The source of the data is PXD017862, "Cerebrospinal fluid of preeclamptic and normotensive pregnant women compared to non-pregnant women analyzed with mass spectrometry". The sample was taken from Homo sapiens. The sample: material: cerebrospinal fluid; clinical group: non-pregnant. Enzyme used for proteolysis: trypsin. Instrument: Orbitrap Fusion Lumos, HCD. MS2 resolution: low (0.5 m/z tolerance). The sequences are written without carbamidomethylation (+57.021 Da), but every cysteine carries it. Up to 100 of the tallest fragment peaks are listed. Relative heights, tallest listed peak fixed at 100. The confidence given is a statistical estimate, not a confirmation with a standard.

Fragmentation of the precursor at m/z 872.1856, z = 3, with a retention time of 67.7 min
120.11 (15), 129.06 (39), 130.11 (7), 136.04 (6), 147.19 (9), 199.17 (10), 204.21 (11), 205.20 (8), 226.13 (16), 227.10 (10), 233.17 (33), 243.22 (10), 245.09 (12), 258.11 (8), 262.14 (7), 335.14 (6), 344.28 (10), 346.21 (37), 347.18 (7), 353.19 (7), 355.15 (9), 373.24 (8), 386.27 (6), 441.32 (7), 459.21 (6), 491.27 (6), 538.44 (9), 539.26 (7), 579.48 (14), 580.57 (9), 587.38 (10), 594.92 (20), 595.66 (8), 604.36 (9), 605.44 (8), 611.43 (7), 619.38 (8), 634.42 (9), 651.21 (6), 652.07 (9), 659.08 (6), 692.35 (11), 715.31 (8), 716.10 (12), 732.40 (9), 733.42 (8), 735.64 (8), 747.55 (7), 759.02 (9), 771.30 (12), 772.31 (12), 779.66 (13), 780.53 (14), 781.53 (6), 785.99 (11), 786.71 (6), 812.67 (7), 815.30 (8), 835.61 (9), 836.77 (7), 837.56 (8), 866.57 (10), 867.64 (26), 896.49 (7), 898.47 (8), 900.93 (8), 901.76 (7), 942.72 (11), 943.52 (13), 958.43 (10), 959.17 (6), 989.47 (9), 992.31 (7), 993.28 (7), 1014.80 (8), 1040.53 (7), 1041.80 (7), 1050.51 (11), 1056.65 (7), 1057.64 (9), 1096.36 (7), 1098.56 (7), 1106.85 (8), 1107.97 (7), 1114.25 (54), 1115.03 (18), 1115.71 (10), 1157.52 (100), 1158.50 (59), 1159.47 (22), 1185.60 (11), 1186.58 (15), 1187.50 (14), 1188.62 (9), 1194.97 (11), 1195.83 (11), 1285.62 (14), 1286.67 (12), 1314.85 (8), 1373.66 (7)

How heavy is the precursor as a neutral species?
Result 2613.535 Da; calc: (m/z − 1.00728) × 3.

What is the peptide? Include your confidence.
ILSILRHQNLLKELQDLALQGAK
Probability correct: 99%

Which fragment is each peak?
  129.06 y1-H2O+
  147.19 y1+
  199.17 a2+
  258.11 y3-NH3+
  386.27 y4-NH3+
  538.44 b9++
  587.38 y6+
  866.57 prec-H2O+++
  943.52 y9+
  958.43 b16++
  1014.80 b17++
  1050.51 b18++
  1056.65 y10+
  1057.64 b9-H2O+
  1106.85 b19++
  1185.60 y11+
  1194.97 y21++